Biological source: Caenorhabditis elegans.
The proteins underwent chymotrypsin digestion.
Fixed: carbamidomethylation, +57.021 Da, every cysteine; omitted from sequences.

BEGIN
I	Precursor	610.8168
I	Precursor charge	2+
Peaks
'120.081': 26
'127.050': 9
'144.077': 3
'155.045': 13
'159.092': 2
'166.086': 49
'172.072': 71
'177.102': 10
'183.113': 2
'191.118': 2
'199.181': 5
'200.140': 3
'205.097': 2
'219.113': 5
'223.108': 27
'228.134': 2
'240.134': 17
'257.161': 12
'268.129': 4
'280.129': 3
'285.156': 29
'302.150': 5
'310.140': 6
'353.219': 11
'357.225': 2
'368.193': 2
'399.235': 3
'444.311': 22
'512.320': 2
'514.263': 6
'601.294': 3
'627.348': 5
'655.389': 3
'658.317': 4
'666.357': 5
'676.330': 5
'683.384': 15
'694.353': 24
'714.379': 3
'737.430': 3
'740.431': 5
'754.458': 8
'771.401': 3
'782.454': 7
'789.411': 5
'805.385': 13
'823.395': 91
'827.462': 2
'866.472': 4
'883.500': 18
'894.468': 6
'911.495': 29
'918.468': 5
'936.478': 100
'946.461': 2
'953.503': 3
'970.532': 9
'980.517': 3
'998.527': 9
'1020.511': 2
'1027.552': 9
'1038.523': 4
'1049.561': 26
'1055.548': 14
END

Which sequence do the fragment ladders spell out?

A precursor at m/z 610.8168 with charge 2+ means a neutral mass of 1219.619 Da.

Stepping through the y ions from the C-terminus, beginning from water plus a proton (19.018):
y1 166.086: +147.068 = F
y2 223.108: +57.022 = G
y3 310.140: +87.032 = S
y? 694.353: +384.213 = unidentified residues
y? 823.395: +129.042 = E
y? 936.478: +113.083 = L/I
y? 1049.561: +113.083 = L/I
From the last y ion to the whole peptide (MH+): 171.07 = a gap, perhaps G + N

b ladder as read from the N-terminus, with a proton (1.007) as the base:
b2 172.072: +171.065 = a gap, perhaps G + N
b3 285.156: +113.084 = L/I
b? 683.384: +398.228 = unidentified residues
b? 782.454: +99.070 = V
b? 911.495: +129.041 = E
b? 998.527: +87.032 = S
b? 1055.548: +57.021 = G
From the last b ion up to MH+ less water: 147.07 = F

Across the two ladders, b 683.384 to the complement of y 694.353: 156.10 = R

These steps get as far as <gap 171.065>LLERVESGF, leaving the gaps open. L is written for L/I.

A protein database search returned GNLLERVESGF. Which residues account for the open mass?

Gap 171.065 -> GN (171.064)
The whole peptide comes to 1219.620 Da, against 1219.619 measured.

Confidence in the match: secure
What each peak is: 120.081 is Imm-F, 144.077 is a2, 155.045 is b2-NH3, 166.086 is y1, 172.072 is b2, 200.140 is NL-CO internal, 205.097 is y2-H2O, 223.108 is y2, 228.134 is NL internal, 257.161 is a3, 268.129 is b3-NH3, 285.156 is b3, 310.140 is y3, 399.235 is LER internal, 512.320 is LLER internal, 514.263 is ERVE internal, 655.389 is a6, 666.357 is b6-NH3, 683.384 is b6, 694.353 is y6, 754.458 is a7, 782.454 is b7, 805.385 is y7-H2O, 823.395 is y7, 883.500 is a8, 894.468 is b8-NH3, 911.495 is b8, 918.468 is y8-H2O, 936.478 is y8, 970.532 is a9, 980.517 is b9-H2O, 998.527 is b9, 1027.552 is a10, 1038.523 is b10-NH3, 1049.561 is y9, 1055.548 is b10